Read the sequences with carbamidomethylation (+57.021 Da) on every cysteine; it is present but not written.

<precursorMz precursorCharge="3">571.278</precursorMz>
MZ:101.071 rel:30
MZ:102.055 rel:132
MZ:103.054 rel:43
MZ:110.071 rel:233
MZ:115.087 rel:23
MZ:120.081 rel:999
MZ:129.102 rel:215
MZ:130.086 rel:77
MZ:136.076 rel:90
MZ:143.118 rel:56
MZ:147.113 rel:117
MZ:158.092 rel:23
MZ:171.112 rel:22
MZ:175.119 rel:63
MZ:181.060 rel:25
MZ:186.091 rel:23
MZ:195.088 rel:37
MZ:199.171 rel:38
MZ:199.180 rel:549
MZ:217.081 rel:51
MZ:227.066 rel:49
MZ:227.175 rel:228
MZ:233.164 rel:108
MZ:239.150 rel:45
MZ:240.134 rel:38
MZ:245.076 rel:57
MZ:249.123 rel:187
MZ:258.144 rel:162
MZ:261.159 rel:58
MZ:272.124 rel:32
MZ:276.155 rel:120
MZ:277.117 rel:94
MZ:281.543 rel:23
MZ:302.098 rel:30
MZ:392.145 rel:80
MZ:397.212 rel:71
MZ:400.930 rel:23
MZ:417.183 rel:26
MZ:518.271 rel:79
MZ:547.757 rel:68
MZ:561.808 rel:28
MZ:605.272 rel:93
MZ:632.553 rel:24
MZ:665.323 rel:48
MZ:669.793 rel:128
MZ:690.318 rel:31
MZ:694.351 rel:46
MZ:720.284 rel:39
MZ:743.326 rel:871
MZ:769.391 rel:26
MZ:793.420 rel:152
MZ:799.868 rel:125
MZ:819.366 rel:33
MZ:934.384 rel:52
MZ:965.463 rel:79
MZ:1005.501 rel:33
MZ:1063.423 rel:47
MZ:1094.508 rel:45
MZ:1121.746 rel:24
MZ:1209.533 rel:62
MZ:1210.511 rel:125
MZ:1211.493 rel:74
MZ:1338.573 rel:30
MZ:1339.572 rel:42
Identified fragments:
* 102.055 = E immonium
* 120.081 = F immonium
* 129.102 = y1-H2O
* 130.086 = y1-NH3
* 147.113 = y1
* 199.180 = a2
* 217.081 = internal ED-CO
* 227.066 = internal ED-H2O
* 227.175 = b2
* 233.164 = internal LF-CO
* 245.076 = internal ED
* 249.123 = internal FE-CO
* 258.144 = y2-H2O
* 261.159 = internal LF
* 272.124 = internal GDV
* 276.155 = y2
* 277.117 = internal FE
* 302.098 = internal DEG
* 392.145 = internal FED
* 397.212 = y6++
* 518.271 = internal DVRF
* 547.757 = y9++
* 605.272 = y10++
* 669.793 = y11++
* 694.351 = y5
* 743.326 = y12++
* 793.420 = y6
* 799.868 = y13++
* 965.463 = y8
* 1094.508 = y9
* 1209.533 = y10
* 1338.573 = y11
* 1339.572 = y11 13C
Proposed peptides:
1. ILFEDEGDVRFDEK: 0.99
PTMs: none | Formula: C76H114N18O27 | Share of listed intensity explained: 78% | Backbone bonds with an ion: 10 of 13 | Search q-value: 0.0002 | Observed mass: 1710.812 Da | Residues whose order the peaks leave open: G7-D8, R10-D12

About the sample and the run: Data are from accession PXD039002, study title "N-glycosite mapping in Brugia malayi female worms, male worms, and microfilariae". The sample was obtained from Brugia malayi. The study maps N-linked glycosylation sites across the proteome of the filarial parasite Brugia malayi at three host stages: adult female worms, adult male worms and microfilariae. Tryptic peptides were deglycosylated with PNGase F in 18O water, either without enrichment (total) or after Fbs1-GYR enrichment of N-glycopeptides. Each stage sample was a pooled lysate analysed in technical triplicate. Sample details: material: whole worms; time: adult male; treatment: PNGase F deglycosylation in 18O water; extract: total tryptic peptides (no enrichment). Enzyme used for proteolysis: trypsin. Instrument used: Q Exactive.